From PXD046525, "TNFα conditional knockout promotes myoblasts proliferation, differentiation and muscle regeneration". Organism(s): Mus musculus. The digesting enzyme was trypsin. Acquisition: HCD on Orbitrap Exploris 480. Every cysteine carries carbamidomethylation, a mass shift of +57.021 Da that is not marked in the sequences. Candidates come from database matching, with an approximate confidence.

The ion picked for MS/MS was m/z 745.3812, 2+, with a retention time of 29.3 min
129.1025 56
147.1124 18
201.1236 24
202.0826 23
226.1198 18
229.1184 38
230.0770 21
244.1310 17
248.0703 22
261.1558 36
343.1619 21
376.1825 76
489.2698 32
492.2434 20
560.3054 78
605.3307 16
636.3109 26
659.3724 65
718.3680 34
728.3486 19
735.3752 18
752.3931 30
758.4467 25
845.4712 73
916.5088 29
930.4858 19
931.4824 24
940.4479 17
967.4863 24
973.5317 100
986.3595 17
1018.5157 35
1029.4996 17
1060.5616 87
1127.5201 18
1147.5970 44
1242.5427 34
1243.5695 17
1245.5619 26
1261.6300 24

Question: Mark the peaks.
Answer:
  147.1124 y(1)+
  261.1558 y(2)+
  376.1825 y(3)+
  489.2698 y(4)+
  560.3054 y(5)+
  659.3724 y(6)+
  758.4467 y(7)+
  845.4712 y(8)+
  916.5088 y(9)+
  973.5317 y(10)+
  1060.5616 y(11)+
  1147.5970 y(12)+
  1261.6300 y(13)+
  229.1184 b(2)+
  343.1619 b(3)+
  129.1025 y(1)-H2O+
  244.1310 y(2)-NH3+
  201.1236 a(2)+
  202.0826 internal NS
  230.0770 internal DN

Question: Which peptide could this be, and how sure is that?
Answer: {"LDNSSGASVVAIDNK": "high, 99%"}
Probably co-isolated: SCDCSQFLDTTR [z=2] - b(2)+ 248.0703, y(4)+ 492.2434, y(6)+ 752.3931, y(8)+ 967.4863, y(9)+ 1127.5201, y(10)+ 1242.5427